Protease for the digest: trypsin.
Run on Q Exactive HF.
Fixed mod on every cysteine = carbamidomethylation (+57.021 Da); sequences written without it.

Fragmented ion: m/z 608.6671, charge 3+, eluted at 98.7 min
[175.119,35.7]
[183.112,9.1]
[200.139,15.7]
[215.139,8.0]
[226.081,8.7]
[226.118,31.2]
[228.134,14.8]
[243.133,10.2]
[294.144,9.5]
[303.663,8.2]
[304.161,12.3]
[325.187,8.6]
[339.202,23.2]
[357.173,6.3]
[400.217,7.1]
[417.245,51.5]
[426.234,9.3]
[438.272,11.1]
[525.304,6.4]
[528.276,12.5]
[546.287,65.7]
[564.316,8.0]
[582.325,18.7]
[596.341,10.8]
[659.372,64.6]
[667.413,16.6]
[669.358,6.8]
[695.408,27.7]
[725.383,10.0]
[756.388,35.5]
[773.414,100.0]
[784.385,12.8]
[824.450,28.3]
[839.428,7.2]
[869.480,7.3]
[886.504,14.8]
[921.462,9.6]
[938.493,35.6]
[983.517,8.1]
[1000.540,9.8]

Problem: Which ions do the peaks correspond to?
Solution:
175.119  y1 +R
304.161  y2 +E
417.245  y3 +L
546.287  y4 +E
659.372  y5 +L
773.414  y6 +N
886.504  y7 +L
1000.540  y8 +N
325.187  b3 +VPQ
438.272  b4 +L
525.304  b5 +S
582.325  b6 +G
695.408  b7 +L
824.450  b8 +E
938.493  b9 +N
400.217  y3-NH3
528.276  y4-H2O
756.388  y6-NH3
869.480  y7-NH3
983.517  y8-NH3
564.316  b6-H2O
921.462  b9-NH3
667.413  a7
200.139  internal-NL-CO
215.139  internal-LE-CO
226.118  internal-PQ
228.134  internal-NL
243.133  internal-LE
339.202  internal-PQL
426.234  internal-PQLS
596.341  internal-PQLSGL

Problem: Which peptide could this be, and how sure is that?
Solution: VPQLSGLENLNLELER
Certainty: 0.99
Other possibilities: none

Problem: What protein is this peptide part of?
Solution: Dihydrolipoyl dehydrogenase (lpdA, A0AAX1K1Q3), residues 386 to 401.

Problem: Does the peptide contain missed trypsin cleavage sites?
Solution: None present.